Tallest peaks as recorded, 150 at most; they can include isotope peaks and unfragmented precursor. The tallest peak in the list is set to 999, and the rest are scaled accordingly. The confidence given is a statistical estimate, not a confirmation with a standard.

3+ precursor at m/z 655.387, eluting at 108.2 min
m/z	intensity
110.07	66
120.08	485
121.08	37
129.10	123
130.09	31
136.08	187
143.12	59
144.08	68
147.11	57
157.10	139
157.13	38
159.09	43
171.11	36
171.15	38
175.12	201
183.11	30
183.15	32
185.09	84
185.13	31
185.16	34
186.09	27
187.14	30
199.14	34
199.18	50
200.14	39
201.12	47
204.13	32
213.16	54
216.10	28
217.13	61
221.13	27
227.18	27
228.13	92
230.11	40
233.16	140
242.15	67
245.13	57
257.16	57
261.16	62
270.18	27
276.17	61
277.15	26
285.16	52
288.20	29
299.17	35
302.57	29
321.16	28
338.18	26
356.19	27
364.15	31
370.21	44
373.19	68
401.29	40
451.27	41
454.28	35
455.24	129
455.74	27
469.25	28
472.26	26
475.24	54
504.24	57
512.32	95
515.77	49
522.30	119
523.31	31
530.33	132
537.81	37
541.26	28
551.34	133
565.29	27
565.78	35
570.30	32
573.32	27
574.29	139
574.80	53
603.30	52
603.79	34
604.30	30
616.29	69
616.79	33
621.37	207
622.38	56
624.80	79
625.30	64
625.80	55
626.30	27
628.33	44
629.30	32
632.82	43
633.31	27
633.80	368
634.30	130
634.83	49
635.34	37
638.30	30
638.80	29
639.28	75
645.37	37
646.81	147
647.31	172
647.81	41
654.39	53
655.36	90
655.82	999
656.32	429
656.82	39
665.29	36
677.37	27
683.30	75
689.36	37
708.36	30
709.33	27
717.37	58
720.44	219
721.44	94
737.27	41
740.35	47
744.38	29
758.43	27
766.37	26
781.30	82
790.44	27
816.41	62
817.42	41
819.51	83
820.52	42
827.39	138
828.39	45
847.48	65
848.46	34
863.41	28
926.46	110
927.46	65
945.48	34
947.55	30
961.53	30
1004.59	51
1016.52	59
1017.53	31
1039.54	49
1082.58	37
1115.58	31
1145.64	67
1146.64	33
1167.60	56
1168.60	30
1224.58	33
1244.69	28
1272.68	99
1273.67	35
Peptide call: LALQHNLGLGGAVVVALYR
Match confidence: 98%
Mods: none | Molecular formula: C90H150N26O23 | Calculated monoisotopic mass: 1963.1367 Da | Matched intensity: 16% | Cleavages seen: 12 of 18
Annotation: 175.12 -> y1, 338.18 -> y2, 451.27 -> y3, 522.30 -> y4, 621.37 -> y5, 720.44 -> y6, 819.51 -> y7, 1004.59 -> y10, 185.13 -> b2, 677.37 -> b6, 847.48 -> b8, 537.81 -> b11^2, 1145.64 -> b12, 573.32 -> b12^2, 321.16 -> y2-NH3, 157.13 -> a2, 110.07 -> imm(H), 136.08 -> imm(Y), 523.31 -> y4 iso1, 622.38 -> y5 iso1, 721.44 -> y6 iso1, 1146.64 -> b12 iso1
Apparently also in the isolation window: SPFTDFTGAIVSHQWGGR, 3+, precursor 654.99. Ions: 185.09 -> b2, 475.24 -> y4, 603.30 -> y5, 827.39 -> y7, 926.46 -> y8, 1039.54 -> y9, 1167.60 -> y11

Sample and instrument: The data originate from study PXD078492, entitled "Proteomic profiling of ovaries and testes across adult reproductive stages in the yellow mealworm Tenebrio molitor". Species of origin: Tenebrio molitor. The protease here was trypsin. Spectra were acquired by HCD fragmentation; the instrument was Q Exactive HF.